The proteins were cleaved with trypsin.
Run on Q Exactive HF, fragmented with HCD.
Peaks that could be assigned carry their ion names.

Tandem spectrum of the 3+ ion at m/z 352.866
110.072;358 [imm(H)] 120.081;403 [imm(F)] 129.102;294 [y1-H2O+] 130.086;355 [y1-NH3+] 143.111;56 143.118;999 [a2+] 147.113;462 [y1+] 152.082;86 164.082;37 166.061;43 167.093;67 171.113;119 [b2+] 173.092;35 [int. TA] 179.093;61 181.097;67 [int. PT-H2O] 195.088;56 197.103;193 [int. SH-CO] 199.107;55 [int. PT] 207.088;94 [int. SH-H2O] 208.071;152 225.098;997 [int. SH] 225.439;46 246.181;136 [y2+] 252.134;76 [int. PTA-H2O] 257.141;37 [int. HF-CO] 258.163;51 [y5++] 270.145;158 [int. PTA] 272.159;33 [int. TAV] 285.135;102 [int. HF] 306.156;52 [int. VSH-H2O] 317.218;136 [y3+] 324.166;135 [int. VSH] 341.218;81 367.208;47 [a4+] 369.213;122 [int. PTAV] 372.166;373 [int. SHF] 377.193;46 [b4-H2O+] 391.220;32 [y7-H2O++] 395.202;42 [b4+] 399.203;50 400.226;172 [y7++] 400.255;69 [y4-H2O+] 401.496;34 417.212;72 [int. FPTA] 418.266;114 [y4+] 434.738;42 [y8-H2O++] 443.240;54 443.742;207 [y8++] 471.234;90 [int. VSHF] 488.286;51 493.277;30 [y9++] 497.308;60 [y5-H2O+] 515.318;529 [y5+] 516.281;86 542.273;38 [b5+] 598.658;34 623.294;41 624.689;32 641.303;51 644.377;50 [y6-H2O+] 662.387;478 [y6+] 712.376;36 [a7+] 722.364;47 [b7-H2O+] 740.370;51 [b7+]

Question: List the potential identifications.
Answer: AVSHFPTAVK (99%)

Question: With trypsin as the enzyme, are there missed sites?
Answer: There are none.